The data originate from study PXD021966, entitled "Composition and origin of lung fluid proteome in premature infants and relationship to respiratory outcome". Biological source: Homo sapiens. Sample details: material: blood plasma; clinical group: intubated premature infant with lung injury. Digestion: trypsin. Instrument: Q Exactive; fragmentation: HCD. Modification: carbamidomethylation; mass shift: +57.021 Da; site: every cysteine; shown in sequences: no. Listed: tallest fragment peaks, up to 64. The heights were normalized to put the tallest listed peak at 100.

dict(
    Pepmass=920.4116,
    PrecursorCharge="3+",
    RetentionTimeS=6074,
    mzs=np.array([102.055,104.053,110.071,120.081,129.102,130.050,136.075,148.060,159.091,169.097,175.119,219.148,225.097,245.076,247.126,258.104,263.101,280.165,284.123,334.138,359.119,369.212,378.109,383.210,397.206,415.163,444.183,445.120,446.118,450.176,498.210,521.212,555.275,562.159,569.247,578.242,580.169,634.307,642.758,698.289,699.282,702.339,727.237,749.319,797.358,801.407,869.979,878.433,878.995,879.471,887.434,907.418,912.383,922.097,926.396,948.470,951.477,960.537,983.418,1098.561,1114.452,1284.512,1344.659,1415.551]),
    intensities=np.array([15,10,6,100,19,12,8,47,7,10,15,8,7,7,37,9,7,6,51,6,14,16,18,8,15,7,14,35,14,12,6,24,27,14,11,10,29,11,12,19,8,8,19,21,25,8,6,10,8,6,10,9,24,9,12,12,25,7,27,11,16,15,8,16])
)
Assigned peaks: 102.055: immonium E, 104.053: immonium M, 110.071: immonium H, 120.081: immonium F, 130.050: y1-H2O, 148.060: y1, 225.097: b2, 247.126: y2, 284.123: int. PAD, 334.138: int. ADF, 359.119: int. END, 369.212: int. PSLA, 397.206: int. PADL, 415.163: int. MPAD, 498.210: b4, 555.275: int. PSLAAD, 569.247: b5, 578.242: b10^2, 642.758: b11^2, 698.289: b6, 797.358: b7, 926.396: b8, 948.470: y9, 1284.512: b11, 1344.659: y13, 1415.551: b12
Rank 1: SHCIAEVENDEMPADLPSLAADFVE - very high
Modified residues: only the fixed ones | Formula: C117H179N29O44S2 | Backbone bonds with an ion: 12 of 24 | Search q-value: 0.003 | Taxon: Homo sapiens | Precursor neutral mass: 2758.213 Da | Termini: one end was not made by the enzyme